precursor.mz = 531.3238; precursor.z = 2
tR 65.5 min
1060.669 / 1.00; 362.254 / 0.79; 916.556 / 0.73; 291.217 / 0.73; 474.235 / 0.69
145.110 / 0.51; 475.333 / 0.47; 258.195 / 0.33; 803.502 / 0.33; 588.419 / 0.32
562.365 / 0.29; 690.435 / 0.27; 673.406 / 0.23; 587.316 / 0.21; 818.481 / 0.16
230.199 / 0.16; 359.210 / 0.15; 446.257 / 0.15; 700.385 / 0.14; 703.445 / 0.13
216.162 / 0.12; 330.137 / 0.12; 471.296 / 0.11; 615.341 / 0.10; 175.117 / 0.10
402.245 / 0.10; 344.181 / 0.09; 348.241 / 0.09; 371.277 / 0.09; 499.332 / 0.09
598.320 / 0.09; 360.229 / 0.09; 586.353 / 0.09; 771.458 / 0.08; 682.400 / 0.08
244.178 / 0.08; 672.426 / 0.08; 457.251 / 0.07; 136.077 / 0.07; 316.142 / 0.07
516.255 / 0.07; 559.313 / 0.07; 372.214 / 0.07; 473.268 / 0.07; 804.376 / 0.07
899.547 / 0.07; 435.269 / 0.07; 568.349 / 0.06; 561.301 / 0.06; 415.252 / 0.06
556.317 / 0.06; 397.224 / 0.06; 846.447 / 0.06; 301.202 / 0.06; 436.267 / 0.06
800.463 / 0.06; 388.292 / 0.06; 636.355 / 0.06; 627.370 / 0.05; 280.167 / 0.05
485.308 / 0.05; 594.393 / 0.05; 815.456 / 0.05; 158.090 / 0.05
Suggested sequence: (itraq4)-VDDILAK(itraq4) (very high)
Calculated mass: 1060.6372 Da
Explained intensity: 40%
Backbone bonds with an ion: 6 of 6
Protein's organism: Acidithiobacillus ferrooxidans
Stretches of unproven order: none
Fragment assignments:
  145.11 intact tag
  244.18 b1
  291.22 y1
  359.21 b2
  362.25 y2
  474.24 b3
  475.33 y3
  587.32 b4
  588.42 y4
  682.40 b5-H2O
  703.45 y5
  800.46 y6-H2O
  818.48 y6

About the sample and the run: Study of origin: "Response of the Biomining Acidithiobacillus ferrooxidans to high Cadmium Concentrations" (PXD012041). Sample species: Acidithiobacillus ferrooxidans ATCC 53993. Sample details: strain: ATCC 53993; material: cells; itraq mix: control (114), adapted to 100 mM CdSO4 (115), 60 min shock in 75 mM CdSO4 (116). The peptides come from proteins digested with trypsin. Instrument = TripleTOF 5600.